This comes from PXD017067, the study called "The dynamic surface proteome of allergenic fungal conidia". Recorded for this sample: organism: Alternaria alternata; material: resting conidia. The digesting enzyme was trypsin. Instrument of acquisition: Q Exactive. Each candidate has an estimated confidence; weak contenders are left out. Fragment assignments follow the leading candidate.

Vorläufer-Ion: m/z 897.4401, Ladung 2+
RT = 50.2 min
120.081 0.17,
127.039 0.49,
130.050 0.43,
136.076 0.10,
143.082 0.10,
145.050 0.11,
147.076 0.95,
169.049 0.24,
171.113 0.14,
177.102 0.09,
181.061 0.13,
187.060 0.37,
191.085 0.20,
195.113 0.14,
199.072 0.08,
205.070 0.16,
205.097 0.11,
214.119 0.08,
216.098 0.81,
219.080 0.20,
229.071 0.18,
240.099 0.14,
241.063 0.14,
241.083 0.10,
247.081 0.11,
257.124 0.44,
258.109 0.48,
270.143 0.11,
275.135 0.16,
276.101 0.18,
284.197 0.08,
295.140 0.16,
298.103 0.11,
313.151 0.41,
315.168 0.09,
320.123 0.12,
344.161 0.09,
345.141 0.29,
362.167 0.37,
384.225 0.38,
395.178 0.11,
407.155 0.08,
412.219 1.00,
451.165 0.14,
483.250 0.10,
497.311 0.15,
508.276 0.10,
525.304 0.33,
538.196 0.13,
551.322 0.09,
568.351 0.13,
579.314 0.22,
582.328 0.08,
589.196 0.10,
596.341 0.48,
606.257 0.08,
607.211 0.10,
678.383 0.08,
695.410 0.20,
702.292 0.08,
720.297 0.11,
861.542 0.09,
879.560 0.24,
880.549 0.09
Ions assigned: 147.076 y_1+, 275.135 y_2+, 362.167 y_3+, 219.080 b_2+, 276.101 b_3+, 538.196 b_5+, 130.050 y_1-NH3+, 257.124 y_2-H2O+, 258.109 y_2-NH3+, 344.161 y_3-H2O+, 345.141 y_3-NH3+, 720.297 b_7-H2O+, 191.085 a_2+, 284.197 VIA internal, 295.140 PTN-H2O internal, 313.151 PTN internal, 315.168 TNV internal, 320.123 GFD internal, 407.155 GFDS internal, 412.219 PTNV internal, 451.165 MGFD internal, 525.304 PTNVI internal, 596.341 PTNVIA internal, 120.081 F immonium
Rank 1: SMGFDSIPTNVIAVSQQ [90%]
PTMs: none; Error: -0.5 ppm; Bonds covered: 6 of 16; Source protein: Ribosomal protein S17e (AA0117_g1326, A0A177DY93); Specificity: one end was not made by the enzyme; Residues whose order the peaks leave open: S1-M2, F4-D5, S6-V14